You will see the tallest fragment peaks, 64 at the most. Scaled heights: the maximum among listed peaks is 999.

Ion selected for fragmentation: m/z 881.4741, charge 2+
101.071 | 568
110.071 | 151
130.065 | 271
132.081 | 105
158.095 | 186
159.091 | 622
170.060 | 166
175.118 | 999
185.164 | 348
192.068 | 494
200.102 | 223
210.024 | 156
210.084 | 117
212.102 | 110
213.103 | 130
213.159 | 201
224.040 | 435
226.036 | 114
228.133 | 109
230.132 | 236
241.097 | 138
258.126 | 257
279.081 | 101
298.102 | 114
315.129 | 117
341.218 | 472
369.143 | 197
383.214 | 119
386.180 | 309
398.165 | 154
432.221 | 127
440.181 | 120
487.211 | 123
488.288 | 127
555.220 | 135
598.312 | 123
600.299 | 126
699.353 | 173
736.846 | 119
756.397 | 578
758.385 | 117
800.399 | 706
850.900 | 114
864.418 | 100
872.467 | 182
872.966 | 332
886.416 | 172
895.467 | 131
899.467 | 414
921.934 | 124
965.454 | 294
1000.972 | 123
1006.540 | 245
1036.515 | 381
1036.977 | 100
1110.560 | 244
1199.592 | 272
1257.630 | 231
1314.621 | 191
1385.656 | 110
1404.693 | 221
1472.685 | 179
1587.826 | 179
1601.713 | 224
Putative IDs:
#1 IVQFFSQRPQVQER (90%)
Calculated mass: 1760.9322 Da
Precursor error: +0.8 ppm
Intensity explained: 35%
Order not fixed by the main ion series: I1-V2, F5-R8, P9-V11, Q12-E13
Fragment ions: 175.118 is y1; 756.397 is y6; 101.071 is imm Q; 341.218 is b3; 185.164 is a2; 872.966 is p-H2O++ iso1; 1006.540 is b8; 1110.560 is y9-NH3; 1257.630 is y10-NH3; 1404.693 is y11-NH3; 213.159 is b2; 872.467 is p-H2O++; 1587.826 is b13; 895.467 is y7-NH3; 432.221 is y3; 488.288 is b4
Probably co-isolated: WAQADAASAAVESADYHVTTSQHAR/3 at m/z 881.75, with 383.214 is y3; 386.180 is b3; 699.353 is y6; 800.399 is y7; 899.467 is y8; 1199.592 is y10; 1314.621 is y11; 1385.656 is y12; 1472.685 is y13

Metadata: For digestion, trypsin was used. Run on Q Exactive HF.